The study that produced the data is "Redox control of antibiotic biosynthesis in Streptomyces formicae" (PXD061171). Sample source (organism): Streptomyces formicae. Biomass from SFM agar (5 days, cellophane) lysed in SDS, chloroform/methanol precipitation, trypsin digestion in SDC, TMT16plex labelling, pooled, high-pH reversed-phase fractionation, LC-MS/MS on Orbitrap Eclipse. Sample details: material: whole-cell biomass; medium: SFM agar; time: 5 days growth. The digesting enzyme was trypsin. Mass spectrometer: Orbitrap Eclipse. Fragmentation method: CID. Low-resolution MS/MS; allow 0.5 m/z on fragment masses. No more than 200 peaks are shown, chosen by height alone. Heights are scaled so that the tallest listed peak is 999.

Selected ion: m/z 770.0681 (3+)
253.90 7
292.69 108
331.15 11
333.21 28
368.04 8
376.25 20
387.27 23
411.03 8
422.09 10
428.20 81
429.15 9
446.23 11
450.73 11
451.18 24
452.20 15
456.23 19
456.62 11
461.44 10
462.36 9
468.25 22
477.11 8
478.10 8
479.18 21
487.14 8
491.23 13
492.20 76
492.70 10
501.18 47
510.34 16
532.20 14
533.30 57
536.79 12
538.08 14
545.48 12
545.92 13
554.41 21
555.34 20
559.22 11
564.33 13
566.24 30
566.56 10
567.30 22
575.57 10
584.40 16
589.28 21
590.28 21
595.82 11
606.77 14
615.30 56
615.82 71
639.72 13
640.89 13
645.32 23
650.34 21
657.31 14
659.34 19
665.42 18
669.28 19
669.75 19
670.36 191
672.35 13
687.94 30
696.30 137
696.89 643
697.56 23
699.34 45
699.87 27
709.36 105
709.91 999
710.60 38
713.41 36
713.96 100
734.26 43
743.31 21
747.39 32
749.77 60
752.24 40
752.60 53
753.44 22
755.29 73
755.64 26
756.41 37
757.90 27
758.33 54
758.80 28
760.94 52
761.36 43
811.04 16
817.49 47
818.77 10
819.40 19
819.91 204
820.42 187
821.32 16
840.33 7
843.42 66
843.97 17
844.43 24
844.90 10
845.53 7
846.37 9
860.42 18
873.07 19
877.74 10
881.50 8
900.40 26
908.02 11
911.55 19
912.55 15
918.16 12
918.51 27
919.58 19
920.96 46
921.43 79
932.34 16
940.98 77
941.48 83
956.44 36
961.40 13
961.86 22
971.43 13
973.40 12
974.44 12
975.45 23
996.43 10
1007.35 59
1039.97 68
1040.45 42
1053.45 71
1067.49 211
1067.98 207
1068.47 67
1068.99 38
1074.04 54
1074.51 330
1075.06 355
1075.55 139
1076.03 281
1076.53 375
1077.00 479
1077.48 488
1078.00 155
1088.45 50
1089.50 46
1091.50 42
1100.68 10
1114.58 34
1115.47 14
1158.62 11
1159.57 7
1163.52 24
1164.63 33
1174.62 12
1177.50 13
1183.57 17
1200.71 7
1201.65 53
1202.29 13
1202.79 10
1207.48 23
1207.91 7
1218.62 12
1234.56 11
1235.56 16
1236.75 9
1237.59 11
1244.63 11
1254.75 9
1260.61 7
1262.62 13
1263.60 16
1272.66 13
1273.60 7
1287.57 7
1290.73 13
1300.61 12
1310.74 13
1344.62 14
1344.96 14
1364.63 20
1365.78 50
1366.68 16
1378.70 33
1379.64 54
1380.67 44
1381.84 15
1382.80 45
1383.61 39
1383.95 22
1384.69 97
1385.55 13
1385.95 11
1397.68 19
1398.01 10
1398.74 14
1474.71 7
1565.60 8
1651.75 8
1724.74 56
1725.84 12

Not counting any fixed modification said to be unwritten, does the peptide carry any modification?
Yes, it bears a TMTpro tag on the N-terminus.

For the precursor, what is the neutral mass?
2307.182 Da, calculated as (m/z − 1.00728) × 3.

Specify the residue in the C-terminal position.
Arginine [R].

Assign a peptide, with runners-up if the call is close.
{"[TMTpro]-YSDFTTASGTLFERPGVR": "confident, 99%"}

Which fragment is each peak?
y5 2+ at 292.69, y4 at 428.20, y4 M+1 at 429.15, b1 at 468.25, y12 2+ at 645.32, b3 at 670.36, y13 2+ or y6-NH3 at 696.30, y6 at 713.41, b4 at 817.49, y15 2+ at 819.91, y7-NH3 at 843.42, b5-H2O at 900.40, b5 at 918.51, b5 M+1 at 919.58, y17 2+ at 920.96, b14 2+ at 940.98, b17 2+ at 1067.49, y9 at 1074.51, b13 at 1724.74, b13 M+1 at 1725.84

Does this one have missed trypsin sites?
No.

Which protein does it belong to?
Epi-inositol hydrolase (KY5_2883c, A0A291Q849), residues 314 to 331.

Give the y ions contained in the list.
y4, y5, y6, y9, y12, y15 and y17.